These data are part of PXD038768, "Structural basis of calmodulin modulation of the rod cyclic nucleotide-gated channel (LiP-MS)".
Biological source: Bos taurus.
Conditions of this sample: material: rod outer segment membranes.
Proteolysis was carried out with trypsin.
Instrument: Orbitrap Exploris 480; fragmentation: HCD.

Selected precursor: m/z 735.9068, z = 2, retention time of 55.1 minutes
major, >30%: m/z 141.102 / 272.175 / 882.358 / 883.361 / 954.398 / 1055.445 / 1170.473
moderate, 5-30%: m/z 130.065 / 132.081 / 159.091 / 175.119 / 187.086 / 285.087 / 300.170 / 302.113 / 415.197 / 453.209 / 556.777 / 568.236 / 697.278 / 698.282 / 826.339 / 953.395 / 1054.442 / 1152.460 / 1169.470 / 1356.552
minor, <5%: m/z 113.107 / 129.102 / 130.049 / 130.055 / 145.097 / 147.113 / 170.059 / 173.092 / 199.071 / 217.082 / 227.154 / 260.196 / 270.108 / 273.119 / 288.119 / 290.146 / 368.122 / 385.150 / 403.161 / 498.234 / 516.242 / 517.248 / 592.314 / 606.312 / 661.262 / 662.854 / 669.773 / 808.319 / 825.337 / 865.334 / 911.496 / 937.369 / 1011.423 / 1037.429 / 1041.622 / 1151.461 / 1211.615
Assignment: unassigned